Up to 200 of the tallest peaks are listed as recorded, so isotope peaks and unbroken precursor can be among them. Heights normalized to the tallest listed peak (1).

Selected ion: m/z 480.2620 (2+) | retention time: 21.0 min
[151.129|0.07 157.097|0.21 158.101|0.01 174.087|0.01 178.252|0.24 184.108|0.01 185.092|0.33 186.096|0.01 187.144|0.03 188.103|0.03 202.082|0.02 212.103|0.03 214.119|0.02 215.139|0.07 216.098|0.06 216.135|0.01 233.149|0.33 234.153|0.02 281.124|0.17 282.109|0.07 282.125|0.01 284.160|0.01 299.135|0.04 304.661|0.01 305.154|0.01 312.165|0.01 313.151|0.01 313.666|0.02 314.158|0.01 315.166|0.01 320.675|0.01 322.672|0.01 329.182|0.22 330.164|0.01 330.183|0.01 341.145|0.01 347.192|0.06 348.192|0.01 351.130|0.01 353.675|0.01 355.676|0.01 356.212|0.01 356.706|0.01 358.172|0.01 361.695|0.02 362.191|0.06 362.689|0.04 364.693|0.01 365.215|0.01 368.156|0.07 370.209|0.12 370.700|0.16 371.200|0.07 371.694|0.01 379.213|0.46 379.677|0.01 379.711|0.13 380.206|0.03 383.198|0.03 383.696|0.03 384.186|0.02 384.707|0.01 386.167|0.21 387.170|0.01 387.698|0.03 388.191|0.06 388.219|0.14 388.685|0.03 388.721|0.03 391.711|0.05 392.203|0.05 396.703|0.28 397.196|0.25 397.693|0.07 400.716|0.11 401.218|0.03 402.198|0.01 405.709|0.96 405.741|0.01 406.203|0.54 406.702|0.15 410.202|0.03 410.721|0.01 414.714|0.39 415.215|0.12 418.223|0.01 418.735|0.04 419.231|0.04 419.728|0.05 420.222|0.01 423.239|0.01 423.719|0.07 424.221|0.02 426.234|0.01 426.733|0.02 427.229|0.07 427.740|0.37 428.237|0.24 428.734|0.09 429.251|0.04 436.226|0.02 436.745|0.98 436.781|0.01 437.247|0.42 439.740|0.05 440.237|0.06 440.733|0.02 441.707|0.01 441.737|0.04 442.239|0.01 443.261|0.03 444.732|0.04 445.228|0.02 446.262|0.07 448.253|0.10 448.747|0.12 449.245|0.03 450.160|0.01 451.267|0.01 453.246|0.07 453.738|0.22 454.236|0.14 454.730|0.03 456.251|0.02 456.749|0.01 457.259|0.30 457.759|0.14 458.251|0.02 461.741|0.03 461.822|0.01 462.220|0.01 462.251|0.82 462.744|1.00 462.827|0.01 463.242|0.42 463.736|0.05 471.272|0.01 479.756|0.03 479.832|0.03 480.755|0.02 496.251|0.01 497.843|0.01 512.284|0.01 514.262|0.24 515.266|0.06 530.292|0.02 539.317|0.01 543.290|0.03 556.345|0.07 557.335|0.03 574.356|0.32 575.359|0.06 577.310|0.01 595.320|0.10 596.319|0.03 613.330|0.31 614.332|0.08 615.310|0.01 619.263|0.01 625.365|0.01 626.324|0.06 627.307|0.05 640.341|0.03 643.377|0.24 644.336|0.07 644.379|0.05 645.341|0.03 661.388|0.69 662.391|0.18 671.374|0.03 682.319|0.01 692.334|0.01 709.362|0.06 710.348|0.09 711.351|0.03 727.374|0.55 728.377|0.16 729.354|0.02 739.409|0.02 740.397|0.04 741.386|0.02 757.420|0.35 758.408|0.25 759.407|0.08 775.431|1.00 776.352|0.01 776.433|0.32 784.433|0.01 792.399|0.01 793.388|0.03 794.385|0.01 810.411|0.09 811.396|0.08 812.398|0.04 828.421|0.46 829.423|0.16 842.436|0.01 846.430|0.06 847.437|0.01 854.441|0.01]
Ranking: {"SPNSKVNTL": 0.99}
Calculated mass: 958.5084 Da; Precursor error: +1.1 ppm; Explained intensity: 64%; Protein: Trifunctional enzyme subunit alpha, mitochondrial (HADHA, P40939); Taxon: Homo sapiens; Observed mass: 958.509 Da; Residues the ladder does not order: none
Ion assignments:
y(2) +TL: 233.149
y(3) +N: 347.192
y(4) +V: 446.262
y(5) +K: 574.356
y(6) +S: 661.388
y(7) +N: 775.431
y(7)(2+): 388.219
y(8)(2+) +P: 436.745
b(2) +SP: 185.092
b(3) +N: 299.135
b(4) +S: 386.167
b(5) +K: 514.262
b(6) +V: 613.330
b(7) +N: 727.374
b(8) +T: 828.421
b(8)(2+): 414.714
y(2)-H2O: 215.139
y(3)-H2O: 329.182
y(3)-NH3: 330.164
y(5)-H2O: 556.345
y(5)-NH3: 557.335
y(6)-H2O: 643.377
y(7)-H2O: 757.420
y(7)-NH3: 758.408
y(7)-H2O(2+): 379.213
y(8)-H2O(2+): 427.740
b(3)-H2O: 281.124
b(3)-NH3: 282.109
b(4)-H2O: 368.156
b(5)-H2O: 496.251
b(6)-H2O: 595.320
b(7)-H2O: 709.362
b(7)-NH3: 710.348
b(7)-NH3(2+): 355.676
b(8)-H2O: 810.411
b(8)-NH3: 811.396
b(8)-H2O(2+): 405.709
b(8)-NH3(2+): 406.203
a(2): 157.097
a(4): 358.172
NS-CO internal: 174.087
PN-CO internal: 184.108
NT-CO internal: 188.103
NS internal: 202.082
PN internal: 212.103
VN internal: 214.119
NT internal: 216.098
SK internal: 216.135
VNT internal: 315.166
PNSK internal: 427.229
KVNT internal: 443.261
PNSKVN internal: 640.341
a(2)+i: 158.101
b(2)+i: 186.096
y(2)+i: 234.153
b(3)-H2O+i: 282.125
y(3)-H2O+i: 330.183
y(3)+i: 348.192
y(7)-H2O(2+)+i: 379.711
b(4)+i: 387.170
y(7)(2+)+i: 388.721
b(8)-NH3(2+)+i: 406.702
b(8)(2+)+i: 415.215
y(8)(2+)+i: 437.247
b(5)+i: 515.266
y(5)+i: 575.359
b(6)-H2O+i: 596.319
b(6)+i: 614.332
y(6)-H2O+i: 644.379
y(6)+i: 662.391
b(7)-NH3+i: 711.351
b(7)+i: 728.377
y(7)-NH3+i: 759.407
y(7)+i: 776.433
b(8)-NH3+i: 812.398
b(8)+i: 829.423

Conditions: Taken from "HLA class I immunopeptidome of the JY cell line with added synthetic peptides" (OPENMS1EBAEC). In terms of species, the sample is from Homo sapiens. Sample details: strain: JY cell line. No protease digestion was performed before the peptides were measured. Fragmentation technique: CID.